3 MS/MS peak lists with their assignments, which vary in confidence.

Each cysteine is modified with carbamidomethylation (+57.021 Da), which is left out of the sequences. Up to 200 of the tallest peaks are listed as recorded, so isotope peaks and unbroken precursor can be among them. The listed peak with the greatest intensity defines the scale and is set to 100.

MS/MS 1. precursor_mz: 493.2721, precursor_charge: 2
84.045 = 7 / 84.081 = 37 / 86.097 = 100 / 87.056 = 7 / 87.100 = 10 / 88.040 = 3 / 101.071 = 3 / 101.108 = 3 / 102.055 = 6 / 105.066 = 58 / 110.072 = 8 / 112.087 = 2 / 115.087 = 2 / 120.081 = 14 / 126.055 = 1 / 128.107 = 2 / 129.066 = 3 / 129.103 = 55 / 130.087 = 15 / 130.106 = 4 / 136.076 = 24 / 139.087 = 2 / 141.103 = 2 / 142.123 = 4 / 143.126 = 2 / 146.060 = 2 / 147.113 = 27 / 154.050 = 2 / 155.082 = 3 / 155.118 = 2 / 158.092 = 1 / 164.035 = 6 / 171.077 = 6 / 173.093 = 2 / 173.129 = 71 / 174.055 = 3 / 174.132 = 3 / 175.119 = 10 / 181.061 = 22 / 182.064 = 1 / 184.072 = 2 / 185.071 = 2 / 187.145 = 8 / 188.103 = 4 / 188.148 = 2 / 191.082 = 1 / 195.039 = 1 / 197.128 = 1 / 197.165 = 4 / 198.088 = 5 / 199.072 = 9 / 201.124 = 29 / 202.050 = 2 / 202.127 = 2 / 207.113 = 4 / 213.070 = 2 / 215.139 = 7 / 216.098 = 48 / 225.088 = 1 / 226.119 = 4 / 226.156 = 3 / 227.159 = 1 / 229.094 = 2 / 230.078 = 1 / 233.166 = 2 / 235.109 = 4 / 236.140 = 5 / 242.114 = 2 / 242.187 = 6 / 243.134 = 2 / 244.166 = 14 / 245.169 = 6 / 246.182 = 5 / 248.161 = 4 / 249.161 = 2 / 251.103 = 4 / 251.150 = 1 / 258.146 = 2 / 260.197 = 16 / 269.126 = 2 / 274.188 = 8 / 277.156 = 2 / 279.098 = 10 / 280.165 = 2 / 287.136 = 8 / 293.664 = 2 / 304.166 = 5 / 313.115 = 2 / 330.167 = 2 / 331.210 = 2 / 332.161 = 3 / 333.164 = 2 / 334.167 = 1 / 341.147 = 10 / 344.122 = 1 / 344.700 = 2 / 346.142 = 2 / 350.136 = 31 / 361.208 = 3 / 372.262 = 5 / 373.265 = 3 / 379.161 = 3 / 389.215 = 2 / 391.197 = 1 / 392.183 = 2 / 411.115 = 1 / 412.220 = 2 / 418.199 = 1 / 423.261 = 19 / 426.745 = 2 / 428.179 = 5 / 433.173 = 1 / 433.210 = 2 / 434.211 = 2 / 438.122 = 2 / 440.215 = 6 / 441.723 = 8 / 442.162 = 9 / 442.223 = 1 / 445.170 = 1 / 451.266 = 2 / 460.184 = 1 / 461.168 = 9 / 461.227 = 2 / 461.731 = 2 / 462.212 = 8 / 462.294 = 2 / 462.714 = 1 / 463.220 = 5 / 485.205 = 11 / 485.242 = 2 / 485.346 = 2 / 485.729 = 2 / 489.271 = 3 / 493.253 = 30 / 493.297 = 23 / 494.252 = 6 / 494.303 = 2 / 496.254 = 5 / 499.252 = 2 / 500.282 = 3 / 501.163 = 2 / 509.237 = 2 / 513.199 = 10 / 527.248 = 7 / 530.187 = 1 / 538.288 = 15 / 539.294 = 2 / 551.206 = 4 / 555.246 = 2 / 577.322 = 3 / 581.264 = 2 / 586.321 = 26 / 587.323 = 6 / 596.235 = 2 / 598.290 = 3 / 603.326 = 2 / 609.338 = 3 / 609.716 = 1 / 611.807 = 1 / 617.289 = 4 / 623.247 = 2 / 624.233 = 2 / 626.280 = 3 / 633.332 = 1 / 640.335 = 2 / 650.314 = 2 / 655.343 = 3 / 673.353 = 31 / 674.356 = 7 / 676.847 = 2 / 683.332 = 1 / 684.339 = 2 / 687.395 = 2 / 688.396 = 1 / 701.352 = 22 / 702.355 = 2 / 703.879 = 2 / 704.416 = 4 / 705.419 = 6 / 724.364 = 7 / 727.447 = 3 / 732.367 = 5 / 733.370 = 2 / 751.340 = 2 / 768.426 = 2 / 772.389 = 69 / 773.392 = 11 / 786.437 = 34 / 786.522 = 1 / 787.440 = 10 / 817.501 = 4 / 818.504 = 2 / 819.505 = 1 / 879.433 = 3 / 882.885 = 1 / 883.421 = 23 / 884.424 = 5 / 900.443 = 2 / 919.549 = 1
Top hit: not identified
Neutral mass: 984.530 Da

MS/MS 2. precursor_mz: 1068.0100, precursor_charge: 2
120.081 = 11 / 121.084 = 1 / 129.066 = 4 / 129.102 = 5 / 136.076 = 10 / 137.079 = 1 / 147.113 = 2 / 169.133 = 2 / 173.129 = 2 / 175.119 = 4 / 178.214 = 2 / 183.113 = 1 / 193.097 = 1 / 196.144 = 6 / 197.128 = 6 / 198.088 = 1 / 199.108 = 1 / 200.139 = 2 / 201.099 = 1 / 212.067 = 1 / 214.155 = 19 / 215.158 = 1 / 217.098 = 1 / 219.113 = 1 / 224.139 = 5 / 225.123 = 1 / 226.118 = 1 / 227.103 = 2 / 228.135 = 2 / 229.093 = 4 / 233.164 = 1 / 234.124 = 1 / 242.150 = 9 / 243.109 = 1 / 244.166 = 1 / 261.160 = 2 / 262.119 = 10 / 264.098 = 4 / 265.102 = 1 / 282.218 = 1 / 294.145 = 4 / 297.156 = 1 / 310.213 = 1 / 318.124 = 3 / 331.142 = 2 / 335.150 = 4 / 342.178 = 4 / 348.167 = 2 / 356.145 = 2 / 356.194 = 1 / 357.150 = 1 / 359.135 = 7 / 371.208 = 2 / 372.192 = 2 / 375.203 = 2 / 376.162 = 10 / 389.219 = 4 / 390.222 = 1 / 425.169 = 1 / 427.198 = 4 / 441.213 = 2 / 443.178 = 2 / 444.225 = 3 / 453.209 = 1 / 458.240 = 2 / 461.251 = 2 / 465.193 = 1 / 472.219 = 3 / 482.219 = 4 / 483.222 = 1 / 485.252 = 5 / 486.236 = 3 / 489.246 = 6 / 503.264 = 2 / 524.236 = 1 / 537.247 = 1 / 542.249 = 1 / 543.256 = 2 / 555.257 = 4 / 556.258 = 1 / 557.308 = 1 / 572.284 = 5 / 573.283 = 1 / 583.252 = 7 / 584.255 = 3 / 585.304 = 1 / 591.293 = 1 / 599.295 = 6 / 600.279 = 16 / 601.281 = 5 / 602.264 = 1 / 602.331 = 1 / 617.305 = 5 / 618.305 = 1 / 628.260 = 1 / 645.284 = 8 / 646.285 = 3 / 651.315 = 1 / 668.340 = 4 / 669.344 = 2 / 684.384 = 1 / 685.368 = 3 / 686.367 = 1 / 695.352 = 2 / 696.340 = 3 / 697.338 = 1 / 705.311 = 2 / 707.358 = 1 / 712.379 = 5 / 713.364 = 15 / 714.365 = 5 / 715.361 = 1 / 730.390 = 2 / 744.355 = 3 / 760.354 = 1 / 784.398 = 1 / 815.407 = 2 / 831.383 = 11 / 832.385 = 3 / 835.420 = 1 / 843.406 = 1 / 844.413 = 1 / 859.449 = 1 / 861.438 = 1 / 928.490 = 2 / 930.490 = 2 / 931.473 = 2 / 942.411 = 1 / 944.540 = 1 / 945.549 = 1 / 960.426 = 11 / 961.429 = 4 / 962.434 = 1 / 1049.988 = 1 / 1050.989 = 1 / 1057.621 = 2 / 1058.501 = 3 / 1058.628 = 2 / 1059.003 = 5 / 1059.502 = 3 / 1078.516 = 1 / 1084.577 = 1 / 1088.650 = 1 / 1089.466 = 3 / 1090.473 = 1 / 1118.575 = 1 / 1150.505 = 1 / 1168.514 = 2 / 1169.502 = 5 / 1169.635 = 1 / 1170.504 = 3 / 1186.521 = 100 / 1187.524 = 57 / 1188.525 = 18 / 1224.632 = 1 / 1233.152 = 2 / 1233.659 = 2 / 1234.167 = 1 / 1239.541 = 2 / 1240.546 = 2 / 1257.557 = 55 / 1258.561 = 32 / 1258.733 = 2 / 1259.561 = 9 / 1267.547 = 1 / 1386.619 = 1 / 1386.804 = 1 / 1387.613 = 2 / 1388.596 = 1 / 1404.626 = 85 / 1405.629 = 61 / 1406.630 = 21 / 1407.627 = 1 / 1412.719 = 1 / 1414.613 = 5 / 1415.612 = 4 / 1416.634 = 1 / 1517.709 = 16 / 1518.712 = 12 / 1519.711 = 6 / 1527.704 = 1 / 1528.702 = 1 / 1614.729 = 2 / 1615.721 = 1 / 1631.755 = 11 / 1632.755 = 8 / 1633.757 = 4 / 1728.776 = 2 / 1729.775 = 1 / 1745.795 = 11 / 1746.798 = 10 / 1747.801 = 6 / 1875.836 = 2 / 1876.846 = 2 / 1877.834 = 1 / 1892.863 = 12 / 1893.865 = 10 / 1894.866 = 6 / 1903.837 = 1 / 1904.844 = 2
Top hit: QIFNNIFAPEESVYFCR isolated at M+1
Match confidence: very high
Modified residues: only the fixed ones | Neutral mass: 2134.005 Da (M+1 peak)
Peak identities: 120.081 F immonium | 121.084 F immonium isotope | 136.076 Y immonium | 137.079 Y immonium isotope | 175.119 y1 | 199.108 int PE-CO | 200.139 int NI-CO | 201.099 int NN-CO | 214.155 a2 | 215.158 a2 isotope | 219.113 int FA | 224.139 b2-H2O | 225.123 b2-NH3 | 227.103 int PE | 228.135 int NI | 229.093 int NN | 233.164 int IF-CO | 234.124 int FN-CO | 242.150 b2 | 261.160 int IF | 262.119 int FN | 318.124 y2-NH3 | 335.150 y2 | 342.178 int NNI | 356.145 int PEE | 357.150 int PEE isotope | 371.208 b3-H2O | 372.192 b3-NH3 | 375.203 int IFN | 376.162 int FNN | 389.219 b3 | 390.222 b3 isotope | 443.178 int PEES | 465.193 y3-NH3 | 482.219 y3 | 483.222 y3 isotope | 485.252 b4-H2O | 486.236 b4-NH3 | 489.246 int IFNN | 503.264 b4 | 542.249 int PEESV | 543.256 int PEESV isotope | 599.295 b5-H2O | 600.279 b5-NH3 | 601.281 b5-NH3 isotope | 617.305 b5 | 618.305 b5 isotope | 628.260 y4-NH3 | 645.284 y4 | 646.285 y4 isotope | 705.311 int PEESVY | 712.379 b6-H2O | 713.364 b6-NH3 | 714.365 b6-NH3 isotope | 715.361 b6-NH3 2nd isotope | 730.390 b6 | 744.355 y5 | 831.383 y6 | 832.385 y6 isotope | 859.449 b7-H2O | 930.490 b8-H2O | 931.473 b8-NH3 | 942.411 y7-H2O | 960.426 y7 | 961.429 y7 isotope | 962.434 y7 2nd isotope | 1058.501 precursor-H2O++ | 1059.003 precursor-NH3++ | 1059.502 precursor-NH3++ isotope | 1089.466 y8 | 1090.473 y8 isotope | 1168.514 y9-H2O | 1169.502 y9-NH3 | 1170.504 y9-NH3 isotope | 1186.521 y9 | 1187.524 y9 isotope | 1188.525 y9 2nd isotope | 1239.541 y10-H2O | 1240.546 y10-H2O isotope | 1257.557 y10 | 1258.561 y10 isotope | 1259.561 y10 2nd isotope | 1386.619 y11-H2O | 1387.613 y11-NH3 | 1388.596 y11-NH3 isotope | 1404.626 y11 | 1405.629 y11 isotope | 1406.630 y11 2nd isotope | 1407.627 y11 3rd isotope | 1517.709 y12 | 1518.712 y12 isotope | 1519.711 y12 2nd isotope | 1614.729 y13-NH3 | 1615.721 y13-NH3 isotope | 1631.755 y13 | 1632.755 y13 isotope | 1633.757 y13 2nd isotope | 1728.776 y14-NH3 | 1729.775 y14-NH3 isotope | 1745.795 y14 | 1746.798 y14 isotope | 1747.801 y14 2nd isotope | 1875.836 y15-NH3 | 1876.846 y15-NH3 isotope | 1877.834 y15-NH3 2nd isotope | 1892.863 y15 | 1893.865 y15 isotope | 1894.866 y15 2nd isotope

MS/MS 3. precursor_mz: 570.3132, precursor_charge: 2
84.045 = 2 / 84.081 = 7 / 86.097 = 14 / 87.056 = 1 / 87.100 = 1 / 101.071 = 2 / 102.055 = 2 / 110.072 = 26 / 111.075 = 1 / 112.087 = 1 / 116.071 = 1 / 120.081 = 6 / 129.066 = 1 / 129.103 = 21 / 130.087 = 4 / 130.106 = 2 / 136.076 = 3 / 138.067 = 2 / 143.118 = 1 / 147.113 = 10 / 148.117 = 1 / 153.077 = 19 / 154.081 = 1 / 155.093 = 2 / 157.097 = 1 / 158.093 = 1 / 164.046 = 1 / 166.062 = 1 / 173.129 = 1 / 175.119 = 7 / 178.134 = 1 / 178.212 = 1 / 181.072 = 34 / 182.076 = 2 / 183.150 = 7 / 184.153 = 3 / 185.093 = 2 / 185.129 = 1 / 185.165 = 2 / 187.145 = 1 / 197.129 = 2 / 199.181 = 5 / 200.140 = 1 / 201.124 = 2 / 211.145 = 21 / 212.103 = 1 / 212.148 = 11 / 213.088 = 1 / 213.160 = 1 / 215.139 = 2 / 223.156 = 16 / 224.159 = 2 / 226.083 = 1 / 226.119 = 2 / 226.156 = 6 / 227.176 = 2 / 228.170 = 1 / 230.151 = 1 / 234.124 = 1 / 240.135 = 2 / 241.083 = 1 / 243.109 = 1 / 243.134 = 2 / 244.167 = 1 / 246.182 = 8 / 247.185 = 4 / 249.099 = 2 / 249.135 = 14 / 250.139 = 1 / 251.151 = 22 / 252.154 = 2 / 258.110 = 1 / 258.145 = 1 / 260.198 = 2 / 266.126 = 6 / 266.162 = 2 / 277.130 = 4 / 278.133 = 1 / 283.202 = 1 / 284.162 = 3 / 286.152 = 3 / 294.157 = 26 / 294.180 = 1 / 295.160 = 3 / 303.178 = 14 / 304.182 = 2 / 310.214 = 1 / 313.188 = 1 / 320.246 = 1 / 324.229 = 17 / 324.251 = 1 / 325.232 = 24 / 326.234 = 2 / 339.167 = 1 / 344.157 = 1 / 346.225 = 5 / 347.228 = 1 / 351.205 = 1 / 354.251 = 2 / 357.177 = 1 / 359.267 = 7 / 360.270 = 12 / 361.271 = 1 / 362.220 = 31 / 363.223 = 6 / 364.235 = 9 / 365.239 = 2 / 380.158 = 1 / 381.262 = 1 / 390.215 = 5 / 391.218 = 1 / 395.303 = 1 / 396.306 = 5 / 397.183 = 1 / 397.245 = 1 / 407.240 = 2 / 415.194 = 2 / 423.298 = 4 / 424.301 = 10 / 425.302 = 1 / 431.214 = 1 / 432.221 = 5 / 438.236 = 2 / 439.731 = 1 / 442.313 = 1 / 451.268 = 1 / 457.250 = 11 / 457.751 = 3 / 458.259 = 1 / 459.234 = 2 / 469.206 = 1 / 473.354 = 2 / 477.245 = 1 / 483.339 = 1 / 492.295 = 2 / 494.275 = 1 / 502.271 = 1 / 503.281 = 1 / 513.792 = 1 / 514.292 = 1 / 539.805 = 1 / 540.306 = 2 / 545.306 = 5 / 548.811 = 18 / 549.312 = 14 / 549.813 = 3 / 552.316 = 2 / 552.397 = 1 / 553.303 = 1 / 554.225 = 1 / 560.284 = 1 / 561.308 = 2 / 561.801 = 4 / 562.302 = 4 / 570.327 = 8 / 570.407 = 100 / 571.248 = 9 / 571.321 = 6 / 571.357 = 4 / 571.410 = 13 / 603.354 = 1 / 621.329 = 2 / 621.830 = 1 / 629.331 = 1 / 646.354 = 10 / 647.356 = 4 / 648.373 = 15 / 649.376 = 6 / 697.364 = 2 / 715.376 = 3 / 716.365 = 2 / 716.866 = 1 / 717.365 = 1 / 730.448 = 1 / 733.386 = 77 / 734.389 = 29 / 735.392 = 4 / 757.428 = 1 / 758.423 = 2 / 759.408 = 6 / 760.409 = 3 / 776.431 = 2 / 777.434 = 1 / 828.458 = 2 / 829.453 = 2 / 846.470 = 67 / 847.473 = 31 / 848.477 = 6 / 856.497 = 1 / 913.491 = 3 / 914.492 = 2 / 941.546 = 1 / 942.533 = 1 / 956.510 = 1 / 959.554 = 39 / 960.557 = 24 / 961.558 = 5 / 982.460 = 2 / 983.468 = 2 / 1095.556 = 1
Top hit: [Acetyl]-HLISTIEQR isolated at M+1
Match confidence: very high
Modified residues: acetylation on the N-terminus | Neutral mass: 1138.612 Da (M+1 peak)
Peak identities: 84.045 E-H2O immonium | 86.097 L/I immonium | 87.100 L/I immonium isotope | 101.071 Q immonium | 102.055 E immonium | 110.072 H immonium | 111.075 H immonium isotope | 112.087 R-NH3 immonium | 158.093 y1-NH3 | 175.119 y1 | 286.152 y2-NH3 | 303.178 y2 | 304.182 y2 isotope | 415.194 y3-NH3 | 431.214 int STIE | 432.221 y3 | 545.306 y4 | 561.308 precursor-NH3++ | 561.801 precursor-NH3++ isotope | 562.302 precursor-NH3++ 2nd isotope | 629.331 y5-NH3 | 646.354 y5 | 647.356 y5 isotope | 715.376 y6-H2O | 716.365 y6-NH3 | 717.365 y6-NH3 isotope | 733.386 y6 | 734.389 y6 isotope | 735.392 y6 2nd isotope | 828.458 y7-H2O | 829.453 y7-H2O isotope | 846.470 y7 | 847.473 y7 isotope | 848.477 y7 2nd isotope | 941.546 y8-H2O | 942.533 y8-NH3 | 959.554 y8 | 960.557 y8 isotope | 961.558 y8 2nd isotope

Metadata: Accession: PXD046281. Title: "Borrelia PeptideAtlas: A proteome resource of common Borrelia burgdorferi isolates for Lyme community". The origin of the sample is Borreliella burgdorferi.